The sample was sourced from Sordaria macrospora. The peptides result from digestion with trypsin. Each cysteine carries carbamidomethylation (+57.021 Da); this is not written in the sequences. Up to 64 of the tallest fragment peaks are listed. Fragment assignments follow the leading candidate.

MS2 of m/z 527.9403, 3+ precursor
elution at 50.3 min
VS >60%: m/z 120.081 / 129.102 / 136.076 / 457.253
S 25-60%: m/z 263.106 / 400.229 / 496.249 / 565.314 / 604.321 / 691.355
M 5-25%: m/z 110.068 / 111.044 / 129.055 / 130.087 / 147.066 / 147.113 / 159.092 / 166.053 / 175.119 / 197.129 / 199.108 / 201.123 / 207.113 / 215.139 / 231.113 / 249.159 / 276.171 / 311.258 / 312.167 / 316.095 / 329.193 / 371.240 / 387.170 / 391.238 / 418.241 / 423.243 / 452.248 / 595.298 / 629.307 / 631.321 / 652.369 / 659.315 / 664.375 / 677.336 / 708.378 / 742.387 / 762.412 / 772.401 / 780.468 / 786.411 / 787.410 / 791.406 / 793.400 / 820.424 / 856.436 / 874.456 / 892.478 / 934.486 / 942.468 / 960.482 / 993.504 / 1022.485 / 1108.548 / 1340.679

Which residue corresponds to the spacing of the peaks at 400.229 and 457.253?
The gap is 57.024, which matches glycine (G), residue mass 57.021.

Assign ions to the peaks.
{"120.081": "immonium F", "136.076": "immonium Y", "175.119": "y_1", "215.139": "a_2", "312.167": "y_3-NH3", "329.193": "y_3", "400.229": "y_4", "457.253": "y_5", "496.249": "b_4-H2O", "604.321": "y_6", "659.315": "b_5-H2O", "677.336": "b_5", "691.355": "y_7", "772.401": "b_6-H2O", "791.406": "precursor++", "960.482": "b_8-H2O", "1108.548": "b_9-NH3"}

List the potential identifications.
ELDRYLTSFGAGPR (high)

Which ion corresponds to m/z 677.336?
Ion b_5 is the peak at m/z 677.336: the first 5 residues (ELDRY), charge 1+.